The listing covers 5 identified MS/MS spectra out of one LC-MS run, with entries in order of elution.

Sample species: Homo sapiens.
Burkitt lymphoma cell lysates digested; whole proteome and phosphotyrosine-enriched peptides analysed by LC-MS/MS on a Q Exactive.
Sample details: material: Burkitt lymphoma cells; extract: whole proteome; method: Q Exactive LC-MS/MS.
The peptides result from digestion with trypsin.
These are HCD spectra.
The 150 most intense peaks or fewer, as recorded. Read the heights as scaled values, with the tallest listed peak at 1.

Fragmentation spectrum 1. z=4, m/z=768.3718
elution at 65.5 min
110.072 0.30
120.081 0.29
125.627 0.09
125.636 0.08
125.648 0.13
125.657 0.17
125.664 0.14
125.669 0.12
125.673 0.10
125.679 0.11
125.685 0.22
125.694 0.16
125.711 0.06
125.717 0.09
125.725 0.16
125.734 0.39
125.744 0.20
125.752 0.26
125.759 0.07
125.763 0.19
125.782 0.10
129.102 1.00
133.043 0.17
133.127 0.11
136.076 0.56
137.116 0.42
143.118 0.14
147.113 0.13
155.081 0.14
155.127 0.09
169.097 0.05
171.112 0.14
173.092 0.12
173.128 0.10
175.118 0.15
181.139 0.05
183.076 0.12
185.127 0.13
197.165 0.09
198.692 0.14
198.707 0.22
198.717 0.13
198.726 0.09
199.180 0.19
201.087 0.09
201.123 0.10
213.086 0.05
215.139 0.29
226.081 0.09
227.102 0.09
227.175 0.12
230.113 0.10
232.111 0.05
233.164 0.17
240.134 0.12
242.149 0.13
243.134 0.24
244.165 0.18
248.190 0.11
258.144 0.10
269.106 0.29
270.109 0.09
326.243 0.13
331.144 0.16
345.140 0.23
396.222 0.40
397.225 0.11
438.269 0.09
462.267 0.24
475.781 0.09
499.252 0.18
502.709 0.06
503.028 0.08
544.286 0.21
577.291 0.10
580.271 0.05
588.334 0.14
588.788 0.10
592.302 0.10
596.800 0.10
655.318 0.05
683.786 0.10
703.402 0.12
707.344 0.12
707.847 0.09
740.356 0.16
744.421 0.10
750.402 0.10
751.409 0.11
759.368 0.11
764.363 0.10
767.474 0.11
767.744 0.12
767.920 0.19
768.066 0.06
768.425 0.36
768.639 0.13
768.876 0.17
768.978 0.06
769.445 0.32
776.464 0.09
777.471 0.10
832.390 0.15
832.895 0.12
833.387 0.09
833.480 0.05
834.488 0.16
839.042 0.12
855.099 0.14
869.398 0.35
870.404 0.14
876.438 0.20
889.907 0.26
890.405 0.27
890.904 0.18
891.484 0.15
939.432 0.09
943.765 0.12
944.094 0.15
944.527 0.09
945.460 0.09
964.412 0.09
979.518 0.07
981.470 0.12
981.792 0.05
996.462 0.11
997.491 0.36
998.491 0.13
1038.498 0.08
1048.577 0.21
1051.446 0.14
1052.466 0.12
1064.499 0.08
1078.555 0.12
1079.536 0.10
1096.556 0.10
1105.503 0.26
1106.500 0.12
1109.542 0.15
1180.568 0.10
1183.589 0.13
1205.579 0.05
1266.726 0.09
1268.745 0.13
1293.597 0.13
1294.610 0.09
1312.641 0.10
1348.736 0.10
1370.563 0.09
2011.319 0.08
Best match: KLLEAHEEQNVDSYTESVKEYDSISR selected as M+1
Chance of being right: 0.90
Source protein: Alpha-soluble NSF attachment protein (NAPA, P54920)
Organism: Homo sapiens
Observed mass: 3069.458 Da (M+1 peak)
What each peak is:
  136.076 Y immonium
  997.491 y(8)
  869.398 y(7)
  110.072 H immonium
  890.405 y(15)(2+) 13C
  889.907 y(15)(2+)
  462.267 y(4)
  890.904 y(15)(2+) 13C2
  499.252 y(8)(2+)
  740.356 y(6)
  175.118 y(1)
  832.390 y(14)(2+)
  870.404 y(7) 13C
  1293.597 y(22)(2+)
  1183.589 y(10)
  998.491 y(8) 13C
  1078.555 b(9)
  707.344 y(12)(2+)
  832.895 y(14)(2+) 13C
  839.042 y(21)(3+)
  996.462 y(17)(2+)
  596.800 b(10)(2+)
  1079.536 y(9)-17
  1096.556 y(9)
  577.291 y(5)
  592.302 y(10)(2+)
  1312.641 y(11)
  939.432 y(16)(2+)
  707.847 y(12)(2+) 13C

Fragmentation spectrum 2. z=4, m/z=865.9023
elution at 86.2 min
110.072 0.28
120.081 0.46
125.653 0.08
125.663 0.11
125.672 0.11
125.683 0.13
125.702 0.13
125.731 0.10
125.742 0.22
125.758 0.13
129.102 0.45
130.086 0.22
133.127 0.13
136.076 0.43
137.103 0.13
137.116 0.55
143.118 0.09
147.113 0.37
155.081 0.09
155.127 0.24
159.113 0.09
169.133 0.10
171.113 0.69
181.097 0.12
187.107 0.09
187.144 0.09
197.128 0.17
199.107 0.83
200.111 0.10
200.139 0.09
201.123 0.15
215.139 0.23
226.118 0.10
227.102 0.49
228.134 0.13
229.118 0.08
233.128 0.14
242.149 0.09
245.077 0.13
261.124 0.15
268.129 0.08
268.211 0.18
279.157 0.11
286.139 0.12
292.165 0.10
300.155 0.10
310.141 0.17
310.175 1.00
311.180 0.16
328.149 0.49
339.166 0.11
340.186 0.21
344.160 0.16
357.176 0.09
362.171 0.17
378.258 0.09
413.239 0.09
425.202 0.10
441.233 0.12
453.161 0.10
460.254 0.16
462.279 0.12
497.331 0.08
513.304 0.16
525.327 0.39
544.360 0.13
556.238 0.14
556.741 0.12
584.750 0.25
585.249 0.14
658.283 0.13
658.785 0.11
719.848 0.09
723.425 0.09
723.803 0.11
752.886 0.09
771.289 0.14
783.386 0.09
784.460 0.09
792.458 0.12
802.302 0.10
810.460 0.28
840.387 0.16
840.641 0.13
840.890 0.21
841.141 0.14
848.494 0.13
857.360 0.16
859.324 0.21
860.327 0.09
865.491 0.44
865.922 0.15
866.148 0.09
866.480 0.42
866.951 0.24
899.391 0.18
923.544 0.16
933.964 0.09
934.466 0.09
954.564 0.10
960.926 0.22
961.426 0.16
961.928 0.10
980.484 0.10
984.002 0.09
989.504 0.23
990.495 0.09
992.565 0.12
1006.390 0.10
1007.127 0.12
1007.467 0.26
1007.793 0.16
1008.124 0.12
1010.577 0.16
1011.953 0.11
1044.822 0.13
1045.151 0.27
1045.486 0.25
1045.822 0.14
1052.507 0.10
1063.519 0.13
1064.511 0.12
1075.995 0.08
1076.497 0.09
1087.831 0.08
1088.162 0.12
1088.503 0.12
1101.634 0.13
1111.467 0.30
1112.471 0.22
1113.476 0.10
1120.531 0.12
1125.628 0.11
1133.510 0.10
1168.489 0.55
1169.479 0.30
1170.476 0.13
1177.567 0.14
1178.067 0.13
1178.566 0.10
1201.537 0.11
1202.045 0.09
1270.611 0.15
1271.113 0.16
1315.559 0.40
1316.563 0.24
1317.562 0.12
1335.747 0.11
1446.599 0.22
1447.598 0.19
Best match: TPELNLDQFHDKTPYTIMFGPDKC[Carbamidomethyl]GEDYK selected as M+1
Chance of being right: 0.90
Source protein: Calnexin (CANX, P27824)
Organism: Homo sapiens
Observed mass: 3459.580 Da (M+1 peak)
What each peak is:
  310.175 y(2)
  199.107 b(2)
  171.113 a(2)
  1168.489 y(10)
  227.102 internal-PE
  328.149 b(3)
  120.081 F immonium
  129.102 y(1)-18
  136.076 Y immonium
  1315.559 y(11)
  147.113 y(1)
  1111.467 y(9)
  110.072 H immonium
  1045.151 y(26)(3+) 13C
  1007.467 y(25)(3+) 13C
  584.750 y(10)(2+)
  1045.486 y(26)(3+) 13C2
  1316.563 y(11) 13C
  215.139 internal-TI
  960.926 y(16)(2+)
  1112.471 y(9) 13C
  1446.599 y(12)
  130.086 y(1)-17
  340.186 internal-PEL
  840.890 y(28)(4+) 13C2
  1447.598 y(12) 13C
  899.391 y(7)
  310.141 b(3)-18
  362.171 internal-TPY
  197.128 internal-TI-18
  344.160 internal-TPY-18
  840.387 y(28)(4+)
  961.426 y(16)(2+) 13C
  1007.793 y(25)(3+) 13C2
  311.180 y(2) 13C
  201.123 internal-LD-28
  261.124 internal-PY
  556.238 y(9)(2+)
  1045.822 y(26)(3+) 13C3
  233.128 internal-PY-28
  585.249 y(10)(2+) 13C
  771.289 y(6)
  1177.567 b(10)-18
  841.141 y(28)(4+) 13C3
  228.134 internal-LN
  658.283 y(11)(2+)
  245.077 internal-ED
  840.641 y(28)(4+) 13C
  1044.822 y(26)(3+)
  556.741 y(9)(2+) 13C
  1088.162 y(27)(3+) 13C
  1088.503 y(27)(3+) 13C2
  1007.127 y(25)(3+)
  181.097 b(2)-18
  1317.562 y(11) 13C2
  441.233 b(4)
  1008.124 y(25)(3+) 13C3
  1201.537 y(20)(2+)
  723.803 y(12)(2+)
  658.785 y(11)(2+) 13C
  339.166 internal-ELN-18
  300.155 a(3)
  425.202 y(3)
  292.165 y(2)-18
  1178.566 b(10)-18 13C
  961.928 y(16)(2+) 13C2
  200.111 b(2) 13C
  1113.476 y(9) 13C2
  200.139 internal-LN-28
  413.239 a(4)
  1202.045 y(20)(2+) 13C
  719.848 b(12)(2+)
  357.176 internal-ELN
  187.144 internal-TI-28
  155.081 internal-GP
  783.386 b(7)
  1087.831 y(27)(3+)
  229.118 internal-LD

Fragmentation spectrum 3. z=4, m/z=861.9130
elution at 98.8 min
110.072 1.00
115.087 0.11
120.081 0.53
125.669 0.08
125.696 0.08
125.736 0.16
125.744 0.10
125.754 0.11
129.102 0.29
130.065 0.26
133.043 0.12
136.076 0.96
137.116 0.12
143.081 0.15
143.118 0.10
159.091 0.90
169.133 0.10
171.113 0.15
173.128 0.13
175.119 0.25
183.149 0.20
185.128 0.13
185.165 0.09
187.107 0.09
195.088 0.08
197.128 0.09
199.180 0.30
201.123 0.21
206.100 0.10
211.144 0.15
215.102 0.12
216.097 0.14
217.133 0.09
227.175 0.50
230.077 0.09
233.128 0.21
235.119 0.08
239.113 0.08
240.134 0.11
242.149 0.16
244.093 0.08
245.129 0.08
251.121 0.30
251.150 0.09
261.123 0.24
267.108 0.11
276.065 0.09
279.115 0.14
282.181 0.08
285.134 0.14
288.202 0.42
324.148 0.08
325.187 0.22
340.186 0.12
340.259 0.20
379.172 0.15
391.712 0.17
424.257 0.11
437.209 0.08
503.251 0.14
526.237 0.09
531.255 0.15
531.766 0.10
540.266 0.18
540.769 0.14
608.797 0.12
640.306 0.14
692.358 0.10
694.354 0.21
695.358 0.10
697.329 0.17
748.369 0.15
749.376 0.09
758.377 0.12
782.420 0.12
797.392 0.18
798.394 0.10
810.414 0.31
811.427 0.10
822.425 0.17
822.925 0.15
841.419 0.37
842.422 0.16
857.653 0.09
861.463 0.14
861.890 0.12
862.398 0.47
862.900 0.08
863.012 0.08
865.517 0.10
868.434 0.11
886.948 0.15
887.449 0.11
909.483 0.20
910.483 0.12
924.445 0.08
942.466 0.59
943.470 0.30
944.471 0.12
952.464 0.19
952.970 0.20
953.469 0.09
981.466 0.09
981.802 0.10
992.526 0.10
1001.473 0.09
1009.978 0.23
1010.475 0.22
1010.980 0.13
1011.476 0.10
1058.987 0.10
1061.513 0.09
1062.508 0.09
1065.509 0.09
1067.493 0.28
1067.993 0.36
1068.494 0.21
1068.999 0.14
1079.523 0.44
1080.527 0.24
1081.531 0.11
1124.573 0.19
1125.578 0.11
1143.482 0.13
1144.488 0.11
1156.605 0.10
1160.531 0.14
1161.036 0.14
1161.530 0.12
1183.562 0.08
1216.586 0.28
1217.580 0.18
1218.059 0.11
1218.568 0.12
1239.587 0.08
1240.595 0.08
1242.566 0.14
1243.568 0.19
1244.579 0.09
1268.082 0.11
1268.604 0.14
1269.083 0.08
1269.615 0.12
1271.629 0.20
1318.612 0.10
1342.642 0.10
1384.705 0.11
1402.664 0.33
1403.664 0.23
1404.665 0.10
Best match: YPIEHGIVTNWDDMEKIWHHTFYNELR selected as M+1
Chance of being right: 0.90
Observed mass: 3443.623 Da (M+1 peak)
What each peak is:
  110.072 H immonium
  136.076 Y immonium
  159.091 W immonium
  942.466 y(7)
  120.081 F immonium
  1079.523 y(8)
  288.202 y(2)
  841.419 y(6)
  1067.993 y(16)(2+) 13C
  1402.664 y(10)
  810.414 b(7)
  943.470 y(7) 13C
  1216.586 y(9)
  1067.493 y(16)(2+)
  175.119 y(1)
  261.123 b(2)
  1080.527 y(8) 13C
  1403.664 y(10) 13C
  1009.978 y(15)(2+)
  1010.475 y(15)(2+) 13C
  233.128 a(2)
  1068.494 y(16)(2+) 13C2
  694.354 y(5)
  201.123 internal-VT
  952.970 y(14)(2+) 13C
  909.483 b(8)
  183.149 internal-PI-28
  952.464 y(14)(2+)
  1124.573 b(10)
  540.266 y(8)(2+)
  1217.580 y(9) 13C
  822.425 y(12)(2+)
  697.329 b(6)
  842.422 y(6) 13C
  822.925 y(12)(2+) 13C
  171.113 internal-GI
  211.144 internal-PI
  886.948 y(13)(2+)
  216.097 internal-TN
  1161.036 y(17)(2+) 13C
  540.769 y(8)(2+) 13C
  640.306 b(5)
  1160.531 y(17)(2+)
  503.251 b(4)
  1068.999 y(16)(2+) 13C3
  1010.980 y(15)(2+) 13C2
  173.128 internal-VT-28
  758.377 y(11)(2+)
  340.186 internal-PIE
  944.471 y(7) 13C2
  1161.530 y(17)(2+) 13C2
  608.797 y(9)(2+)
  782.420 a(7)
  910.483 b(8) 13C
  1268.082 y(19)(2+)
  1081.531 y(8) 13C2
  887.449 y(13)(2+) 13C
  267.108 internal-EH
  1125.578 b(10) 13C
  143.118 internal-GI-28
  992.526 b(9)-18
  695.358 y(5) 13C
  1404.665 y(10) 13C2
  1011.476 y(15)(2+) 13C3
  1062.508 y(8)-17
  953.469 y(14)(2+) 13C2
  1061.513 y(8)-18
  1001.473 y(15)-17(2+)
  195.088 internal-HG
  244.093 internal-NE
  239.113 internal-HT

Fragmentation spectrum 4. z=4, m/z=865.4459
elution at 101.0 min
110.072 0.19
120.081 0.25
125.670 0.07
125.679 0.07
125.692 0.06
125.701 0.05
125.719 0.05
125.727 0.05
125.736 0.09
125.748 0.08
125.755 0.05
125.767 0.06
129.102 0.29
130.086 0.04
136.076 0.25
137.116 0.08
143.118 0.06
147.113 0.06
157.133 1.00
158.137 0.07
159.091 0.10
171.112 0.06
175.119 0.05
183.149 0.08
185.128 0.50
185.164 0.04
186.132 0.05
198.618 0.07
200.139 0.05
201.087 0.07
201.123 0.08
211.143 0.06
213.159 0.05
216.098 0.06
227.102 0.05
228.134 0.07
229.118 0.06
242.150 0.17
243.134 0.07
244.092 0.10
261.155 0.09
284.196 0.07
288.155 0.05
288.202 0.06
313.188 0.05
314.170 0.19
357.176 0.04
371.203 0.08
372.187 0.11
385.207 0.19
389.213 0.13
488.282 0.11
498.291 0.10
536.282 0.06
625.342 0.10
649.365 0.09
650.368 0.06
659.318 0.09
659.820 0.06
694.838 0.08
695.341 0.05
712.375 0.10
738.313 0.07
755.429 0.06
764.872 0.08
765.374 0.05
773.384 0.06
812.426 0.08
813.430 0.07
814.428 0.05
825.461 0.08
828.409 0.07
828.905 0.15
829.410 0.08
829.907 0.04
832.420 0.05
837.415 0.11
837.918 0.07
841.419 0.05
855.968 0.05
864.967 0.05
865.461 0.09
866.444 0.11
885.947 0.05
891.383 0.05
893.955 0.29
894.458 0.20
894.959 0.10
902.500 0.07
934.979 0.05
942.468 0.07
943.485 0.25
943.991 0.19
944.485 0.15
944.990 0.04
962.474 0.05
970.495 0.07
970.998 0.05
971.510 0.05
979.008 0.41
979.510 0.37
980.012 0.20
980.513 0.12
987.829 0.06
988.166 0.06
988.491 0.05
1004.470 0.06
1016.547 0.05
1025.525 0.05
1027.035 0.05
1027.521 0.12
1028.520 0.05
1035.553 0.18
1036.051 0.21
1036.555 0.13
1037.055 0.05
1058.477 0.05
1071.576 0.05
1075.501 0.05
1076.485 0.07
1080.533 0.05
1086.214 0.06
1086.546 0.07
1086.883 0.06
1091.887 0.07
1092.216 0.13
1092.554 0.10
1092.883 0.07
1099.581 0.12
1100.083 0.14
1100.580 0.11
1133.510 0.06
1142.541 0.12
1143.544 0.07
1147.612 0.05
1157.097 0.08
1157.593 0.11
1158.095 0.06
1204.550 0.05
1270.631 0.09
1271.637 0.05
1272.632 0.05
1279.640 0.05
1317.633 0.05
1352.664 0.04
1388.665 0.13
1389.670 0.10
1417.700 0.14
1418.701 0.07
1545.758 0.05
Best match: AIEALKEFNEDGALAVLQQFKDSDLSHVQNK selected as M+1
Chance of being right: 0.90
Source protein: Heterogeneous nuclear ribonucleoprotein Q (SYNCRIP, O60506)
Organism: Homo sapiens
Observed mass: 3457.754 Da (M+1 peak)
What each peak is:
  157.133 a(2)
  185.128 b(2)
  979.008 y(17)(2+)
  979.510 y(17)(2+) 13C
  129.102 y(1)-18
  893.955 y(15)(2+)
  943.485 y(16)(2+)
  120.081 F immonium
  1036.051 y(18)(2+) 13C
  980.012 y(17)(2+) 13C2
  894.458 y(15)(2+) 13C
  943.991 y(16)(2+) 13C
  314.170 b(3)
  385.207 b(4)
  110.072 H immonium
  1035.553 y(18)(2+)
  242.150 internal-LQ
  828.905 y(14)-17(2+)
  944.485 y(16)(2+) 13C2
  1100.083 y(20)(2+) 13C
  1417.700 y(12)
  389.213 y(3)
  1388.665 b(13)
  1036.555 y(18)(2+) 13C2
  1092.216 y(29)(3+) 13C
  1027.521 y(9)
  980.513 y(17)(2+) 13C3
  1099.581 y(20)(2+)
  1142.541 y(10)
  1100.580 y(20)(2+) 13C2
  488.282 y(4)
  837.415 y(14)(2+)
  1157.593 y(21)(2+) 13C
  372.187 y(3)-17
  625.342 y(5)
  712.375 y(6)
  498.291 b(5)
  894.959 y(15)(2+) 13C2
  1389.670 b(13) 13C
  1092.554 y(29)(3+) 13C2
  244.092 internal-NE
  261.155 y(2)
  1270.631 y(11)
  659.318 b(12)(2+)
  371.203 y(3)-18
  829.410 y(14)-17(2+) 13C
  201.123 internal-LS
  1157.097 y(21)(2+)
  694.838 b(13)(2+)
  764.872 y(13)-17(2+)
  825.461 y(7)
  228.134 internal-VQ
  284.196 internal-LAV
  970.495 y(17)-17(2+)
  837.918 y(14)(2+) 13C
  158.137 a(2) 13C
  201.087 internal-EA
  902.500 b(8)
  243.134 internal-IE
  828.409 y(14)-18(2+)
  1092.883 y(29)(3+) 13C3
  1143.544 y(10) 13C
  1418.701 y(12) 13C
  1091.887 y(29)(3+)
  229.118 internal-DL
  755.429 b(7)
  659.820 b(12)(2+) 13C
  143.118 internal-AV-28
  216.098 internal-NE-28
  773.384 y(13)(2+)
  147.113 y(1)
  171.112 internal-AV
  1158.095 y(21)(2+) 13C2
  1037.055 y(18)(2+) 13C3
  1317.633 b(12)
  313.188 internal-GALA
  1016.547 b(9)
  1271.637 y(11) 13C
  1028.520 y(9) 13C
  1545.758 y(13)
  765.374 y(13)-17(2+) 13C
  934.979 y(16)-17(2+)
  200.139 internal-VQ-28
  213.159 internal-VL
  1272.632 y(11) 13C2
  1027.035 y(18)-17(2+)
  186.132 b(2) 13C
  695.341 b(13)(2+) 13C
  970.998 y(17)-17(2+) 13C
  829.907 y(14)-17(2+) 13C2
  185.164 internal-VL-28
  944.990 y(16)(2+) 13C3
  357.176 internal-DGAL
  130.086 y(1)-17

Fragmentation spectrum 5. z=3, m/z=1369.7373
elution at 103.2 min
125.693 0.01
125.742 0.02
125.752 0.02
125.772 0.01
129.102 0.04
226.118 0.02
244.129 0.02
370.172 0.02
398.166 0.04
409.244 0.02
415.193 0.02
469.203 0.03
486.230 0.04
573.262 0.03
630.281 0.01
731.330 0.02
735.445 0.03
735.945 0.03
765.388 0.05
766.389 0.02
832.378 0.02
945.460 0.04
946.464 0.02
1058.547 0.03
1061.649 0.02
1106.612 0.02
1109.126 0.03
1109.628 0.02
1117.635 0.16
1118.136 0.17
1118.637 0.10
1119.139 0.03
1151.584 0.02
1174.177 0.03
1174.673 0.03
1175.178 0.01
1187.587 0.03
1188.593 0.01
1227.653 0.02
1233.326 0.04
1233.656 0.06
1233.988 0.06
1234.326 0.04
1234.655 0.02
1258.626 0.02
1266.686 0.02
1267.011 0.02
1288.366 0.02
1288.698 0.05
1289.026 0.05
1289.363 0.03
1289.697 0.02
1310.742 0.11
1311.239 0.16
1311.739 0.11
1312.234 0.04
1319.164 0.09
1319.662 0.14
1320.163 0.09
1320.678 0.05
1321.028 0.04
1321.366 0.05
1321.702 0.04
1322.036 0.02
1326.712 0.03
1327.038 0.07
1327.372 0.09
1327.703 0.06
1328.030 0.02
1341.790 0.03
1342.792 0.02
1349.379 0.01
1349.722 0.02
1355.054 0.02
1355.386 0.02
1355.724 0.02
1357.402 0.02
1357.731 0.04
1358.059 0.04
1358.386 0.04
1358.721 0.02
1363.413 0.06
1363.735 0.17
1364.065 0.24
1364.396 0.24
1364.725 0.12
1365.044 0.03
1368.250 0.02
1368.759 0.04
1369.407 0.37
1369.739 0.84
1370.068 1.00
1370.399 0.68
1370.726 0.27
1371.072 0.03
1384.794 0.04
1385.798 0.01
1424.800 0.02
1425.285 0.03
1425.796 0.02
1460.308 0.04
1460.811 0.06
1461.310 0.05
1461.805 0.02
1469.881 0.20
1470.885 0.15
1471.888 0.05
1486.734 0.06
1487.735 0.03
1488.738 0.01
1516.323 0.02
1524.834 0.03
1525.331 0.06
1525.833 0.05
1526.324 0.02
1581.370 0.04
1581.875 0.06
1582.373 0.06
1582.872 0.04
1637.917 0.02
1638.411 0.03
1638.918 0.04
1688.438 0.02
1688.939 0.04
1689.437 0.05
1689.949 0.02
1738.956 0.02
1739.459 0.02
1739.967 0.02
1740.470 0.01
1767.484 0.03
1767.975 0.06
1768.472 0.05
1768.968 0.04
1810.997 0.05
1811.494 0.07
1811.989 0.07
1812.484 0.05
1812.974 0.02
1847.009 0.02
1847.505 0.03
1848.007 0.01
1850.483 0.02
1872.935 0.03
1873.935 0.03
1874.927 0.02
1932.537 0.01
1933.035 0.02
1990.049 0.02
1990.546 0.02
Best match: KDGNASGTTLLEALDC[Carbamidomethyl]ILPPTRPTDKPLRLPLQDVYK selected as M+1
Chance of being right: 0.90
Observed mass: 4106.190 Da (M+1 peak)
What each peak is:
  1370.068 prec(3+) 13C2
  1369.739 prec(3+) 13C
  1370.399 prec(3+) 13C3
  1369.407 prec(3+)
  1364.065 prec-17(3+) 13C
  1364.396 prec-17(3+) 13C2
  1469.881 y(12)
  1363.735 prec-17(3+)
  1118.136 y(19)(2+) 13C
  1117.635 y(19)(2+)
  1311.239 y(22)(2+) 13C
  1470.885 y(12) 13C
  1319.662 b(25)(2+) 13C
  1364.725 prec-17(3+) 13C3
  1311.739 y(22)(2+) 13C2
  1310.742 y(22)(2+)
  1118.637 y(19)(2+) 13C2
  1319.164 b(25)(2+)
  1327.372 y(36)(3+) 13C2
  1320.163 b(25)(2+) 13C2
  1811.989 y(32)(2+) 13C2
  1811.494 y(32)(2+) 13C
  1327.038 y(36)(3+) 13C
  1460.811 y(25)(2+) 13C
  1581.875 y(27)(2+) 13C
  1327.703 y(36)(3+) 13C3
  1767.975 y(31)(2+) 13C
  1525.331 y(26)(2+) 13C
  1486.734 b(15)
  1582.373 y(27)(2+) 13C2
  1289.026 y(35)(3+) 13C2
  1768.472 y(31)(2+) 13C2
  1812.484 y(32)(2+) 13C3
  1288.698 y(35)(3+) 13C
  1689.437 y(29)(2+) 13C2
  1471.888 y(12) 13C2
  1525.833 y(26)(2+) 13C2
  1461.310 y(25)(2+) 13C2
  1810.997 y(32)(2+)
  1768.968 y(31)(2+) 13C3
  1460.308 y(25)(2+)
  129.102 y(1)-18
  1688.939 y(29)(2+) 13C
  1312.234 y(22)(2+) 13C3
  1638.918 y(28)(2+) 13C2
  398.166 b(4)-17
  1582.872 y(27)(2+) 13C3
  486.230 b(5)
  945.460 b(10)
  1581.370 y(27)(2+)
  1638.411 y(28)(2+) 13C
  1872.935 b(18)
  1873.935 b(18) 13C
  1524.834 y(26)(2+)
  1326.712 y(36)(3+)
  1487.735 b(15) 13C
  1289.363 y(35)(3+) 13C3
  1109.126 y(19)-17(2+)
  573.262 b(6)
  1058.547 b(11)
  469.203 b(5)-17
  1767.484 y(31)(2+)
  1187.587 b(12)
  1119.139 y(19)(2+) 13C3
  735.445 y(12)(2+)
  1341.790 y(11)
  735.945 y(12)(2+) 13C
  1174.673 y(20)(2+) 13C
  1174.177 y(20)(2+)
  731.330 b(8)
  1688.438 y(29)(2+)
  1288.366 y(35)(3+)
  1109.628 y(19)-17(2+) 13C
  244.129 b(2)
  1637.917 y(28)(2+)
  409.244 y(3)
  1739.459 y(30)(2+) 13C
  1689.949 y(29)(2+) 13C3
  1739.967 y(30)(2+) 13C2
  1738.956 y(30)(2+)
  832.378 b(9)
  1342.792 y(11) 13C
  1526.324 y(26)(2+) 13C3
  1461.805 y(25)(2+) 13C3
  226.118 b(2)-18
  1516.323 y(26)-17(2+)
  415.193 b(4)
  1258.626 b(13)
  1874.927 b(18) 13C2
  946.464 b(10) 13C
  1424.800 y(24)(2+)
  630.281 b(7)
  1740.470 y(30)(2+) 13C3
  1188.593 b(12) 13C
  1488.738 b(15) 13C2
  1175.178 y(20)(2+) 13C2